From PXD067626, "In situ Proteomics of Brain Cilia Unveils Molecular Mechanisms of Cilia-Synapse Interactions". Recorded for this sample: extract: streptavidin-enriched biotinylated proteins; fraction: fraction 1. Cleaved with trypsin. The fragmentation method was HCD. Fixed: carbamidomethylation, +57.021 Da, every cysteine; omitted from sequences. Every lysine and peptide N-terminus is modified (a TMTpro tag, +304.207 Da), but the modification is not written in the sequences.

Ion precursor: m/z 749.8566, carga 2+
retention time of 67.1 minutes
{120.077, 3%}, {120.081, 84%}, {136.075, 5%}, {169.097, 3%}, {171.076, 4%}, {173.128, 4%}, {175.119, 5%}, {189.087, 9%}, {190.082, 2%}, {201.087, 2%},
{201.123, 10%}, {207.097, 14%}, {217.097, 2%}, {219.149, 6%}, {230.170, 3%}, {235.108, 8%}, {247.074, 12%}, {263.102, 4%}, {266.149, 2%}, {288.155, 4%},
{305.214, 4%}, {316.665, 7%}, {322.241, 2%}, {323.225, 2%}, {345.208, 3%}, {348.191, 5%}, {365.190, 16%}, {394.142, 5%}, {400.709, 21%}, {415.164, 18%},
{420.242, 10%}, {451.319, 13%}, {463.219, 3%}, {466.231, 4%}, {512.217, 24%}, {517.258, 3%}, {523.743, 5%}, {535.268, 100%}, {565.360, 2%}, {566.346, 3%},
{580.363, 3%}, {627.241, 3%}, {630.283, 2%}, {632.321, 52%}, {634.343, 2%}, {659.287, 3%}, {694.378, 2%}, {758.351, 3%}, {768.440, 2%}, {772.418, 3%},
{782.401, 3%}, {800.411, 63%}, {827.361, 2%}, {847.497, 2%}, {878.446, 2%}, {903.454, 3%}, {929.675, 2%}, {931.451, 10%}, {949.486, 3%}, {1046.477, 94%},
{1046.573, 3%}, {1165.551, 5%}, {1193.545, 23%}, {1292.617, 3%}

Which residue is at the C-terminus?
Serine, i.e. S.

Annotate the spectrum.
207.097 -> y2+ +TS | 420.242 -> b1+ +D | 535.268 -> b2+ +D | 632.321 -> b3+ +P | 800.411 -> b5+ +PA | 931.451 -> b6+ +M | 1046.477 -> b7+ +D | 1193.545 -> b8+ +F | 1292.617 -> b9+ +V | 189.087 -> y2-H2O+ | 288.155 -> y3-H2O+ | 517.258 -> b2-H2O+ | 782.401 -> b5-H2O+ | 772.418 -> a5+ | 903.454 -> a6+ | 1165.551 -> a8+ | 169.097 -> internal-PA | 173.128 -> internal-VT-CO | 201.123 -> internal-VT | 235.108 -> internal-DF-CO | 247.074 -> internal-MD | 263.102 -> internal-DF | 266.149 -> internal-PPA | 348.191 -> internal-FVT | 394.142 -> internal-MDF | 415.164 -> internal-PAMD | 463.219 -> internal-DFVT | 512.217 -> internal-PPAMD | 659.287 -> internal-PPAMDF | 120.081 -> imm(F) | 305.214 -> whole tag

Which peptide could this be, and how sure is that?
DDPPAMDFVTS
P(correct): 0.99

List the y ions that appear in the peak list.
y2.

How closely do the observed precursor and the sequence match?
The m/z should be 749.8564 in theory, so the error is +0.3 ppm.

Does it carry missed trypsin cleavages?
No site was missed.